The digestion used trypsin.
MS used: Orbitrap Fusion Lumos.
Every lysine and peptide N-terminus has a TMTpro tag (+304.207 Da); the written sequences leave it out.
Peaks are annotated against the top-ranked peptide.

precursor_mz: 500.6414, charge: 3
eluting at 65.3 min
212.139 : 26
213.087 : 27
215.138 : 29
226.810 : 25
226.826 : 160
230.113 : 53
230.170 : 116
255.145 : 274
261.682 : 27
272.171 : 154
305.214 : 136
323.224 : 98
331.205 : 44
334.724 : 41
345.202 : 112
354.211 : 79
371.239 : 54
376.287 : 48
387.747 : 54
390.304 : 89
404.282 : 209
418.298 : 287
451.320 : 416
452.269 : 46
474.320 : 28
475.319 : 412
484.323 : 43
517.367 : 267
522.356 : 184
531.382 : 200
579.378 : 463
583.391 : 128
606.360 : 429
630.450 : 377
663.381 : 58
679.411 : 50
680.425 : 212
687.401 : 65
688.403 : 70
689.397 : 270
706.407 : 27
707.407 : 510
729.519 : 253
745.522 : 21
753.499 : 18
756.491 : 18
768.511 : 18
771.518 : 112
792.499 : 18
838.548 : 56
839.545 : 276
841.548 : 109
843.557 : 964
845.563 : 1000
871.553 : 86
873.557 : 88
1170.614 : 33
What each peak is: 451.320 [y1 +K], 522.356 [y2 +A], 261.682 [y2(2+)], 579.378 [y3 +G], 680.425 [y4 +T], 404.282 [b1 +V], 475.319 [b2 +A], 606.360 [b3 +M], 707.407 [b4 +T], 689.397 [b4-H2O], 376.287 [a1], 679.411 [a4], 230.113 [int. TGA], 305.214 [cleaved tag]
Peptide call: VAMTLTGAK
Est. probability: 99%
Modifications: only the fixed ones | Elemental formula: C54[13C]14H120N12[15N]4O18S | Explained intensity: 36%